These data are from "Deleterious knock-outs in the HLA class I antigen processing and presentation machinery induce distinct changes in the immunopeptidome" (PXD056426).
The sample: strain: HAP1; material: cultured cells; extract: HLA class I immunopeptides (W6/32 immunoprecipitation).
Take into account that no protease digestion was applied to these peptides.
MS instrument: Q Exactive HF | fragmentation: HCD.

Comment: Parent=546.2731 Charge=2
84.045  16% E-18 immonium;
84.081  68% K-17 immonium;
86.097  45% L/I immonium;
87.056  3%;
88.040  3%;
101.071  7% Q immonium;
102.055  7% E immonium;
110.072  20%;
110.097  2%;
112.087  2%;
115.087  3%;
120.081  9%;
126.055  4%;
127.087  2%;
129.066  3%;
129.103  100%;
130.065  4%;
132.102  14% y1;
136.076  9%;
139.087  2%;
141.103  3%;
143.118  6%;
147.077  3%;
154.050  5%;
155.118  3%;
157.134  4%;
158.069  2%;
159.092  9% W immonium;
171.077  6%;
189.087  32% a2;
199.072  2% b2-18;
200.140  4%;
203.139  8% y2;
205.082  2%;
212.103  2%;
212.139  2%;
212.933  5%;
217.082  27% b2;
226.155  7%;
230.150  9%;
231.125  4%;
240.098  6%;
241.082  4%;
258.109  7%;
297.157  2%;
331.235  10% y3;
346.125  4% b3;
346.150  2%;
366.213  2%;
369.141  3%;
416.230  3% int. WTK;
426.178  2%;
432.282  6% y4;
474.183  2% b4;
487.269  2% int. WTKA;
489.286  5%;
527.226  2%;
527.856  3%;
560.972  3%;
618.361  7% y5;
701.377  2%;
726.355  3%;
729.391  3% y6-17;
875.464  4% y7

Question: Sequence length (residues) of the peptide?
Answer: A total of 9 residues.

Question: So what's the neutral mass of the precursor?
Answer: Multiplying (m/z − 1.00728) by 2 gives a neutral mass of 1090.532 Da.

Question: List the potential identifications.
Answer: SEEQWTKAL (confidence 99%)

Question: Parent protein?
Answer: Beclin-1 (BECN1, Q14457), residues 421 to 429.

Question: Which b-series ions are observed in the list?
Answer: b2, b3 and b4.